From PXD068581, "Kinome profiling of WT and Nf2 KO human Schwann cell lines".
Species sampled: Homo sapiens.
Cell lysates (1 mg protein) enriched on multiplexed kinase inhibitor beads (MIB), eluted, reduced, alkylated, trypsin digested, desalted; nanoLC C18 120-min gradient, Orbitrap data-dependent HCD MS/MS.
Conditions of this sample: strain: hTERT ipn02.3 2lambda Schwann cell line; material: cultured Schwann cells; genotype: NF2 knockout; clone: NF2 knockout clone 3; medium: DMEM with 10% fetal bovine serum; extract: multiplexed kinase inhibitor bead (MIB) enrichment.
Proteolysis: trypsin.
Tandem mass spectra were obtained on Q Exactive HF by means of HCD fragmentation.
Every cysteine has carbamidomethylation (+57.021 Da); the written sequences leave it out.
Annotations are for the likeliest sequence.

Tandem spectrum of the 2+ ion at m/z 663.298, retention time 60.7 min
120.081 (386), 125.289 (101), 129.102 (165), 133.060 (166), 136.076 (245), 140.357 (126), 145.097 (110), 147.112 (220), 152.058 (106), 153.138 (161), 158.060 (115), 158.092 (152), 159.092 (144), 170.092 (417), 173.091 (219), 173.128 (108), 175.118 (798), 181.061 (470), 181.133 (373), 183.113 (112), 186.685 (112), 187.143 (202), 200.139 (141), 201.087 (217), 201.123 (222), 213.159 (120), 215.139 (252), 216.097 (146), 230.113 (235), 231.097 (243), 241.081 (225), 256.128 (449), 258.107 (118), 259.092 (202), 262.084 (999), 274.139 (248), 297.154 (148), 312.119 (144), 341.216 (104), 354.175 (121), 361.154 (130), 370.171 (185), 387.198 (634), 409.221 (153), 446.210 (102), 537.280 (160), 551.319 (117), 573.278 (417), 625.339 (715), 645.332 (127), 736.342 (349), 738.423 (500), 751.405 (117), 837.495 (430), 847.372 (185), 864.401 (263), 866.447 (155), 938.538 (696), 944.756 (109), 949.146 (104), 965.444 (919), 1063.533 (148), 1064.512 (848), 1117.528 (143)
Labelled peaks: Y immonium 136.076, y1-NH3 158.092, W immonium 159.092, y1 175.118, b2 262.084, b3-CH4SO 297.154, b3 361.154, y3-NH3 370.171, y3 387.198, y4 573.278, y5 736.342, y6-NH3 847.372, y6 864.401, y7 965.444, y8 1064.512
Interpretation: NM(+15.99)VTQYWPDR
Match confidence: very high, 99%
PTMs: oxidation on M2
Elemental formula: C58H84N16O18S
Intensity explained: 38%
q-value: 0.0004
Protein: Importin-8 (IPO8, O15397)
Location: 62-71
Species: Homo sapiens
Measured neutral mass: 1324.581 Da
Residues whose order the peaks leave open: N1-M2, P8-D9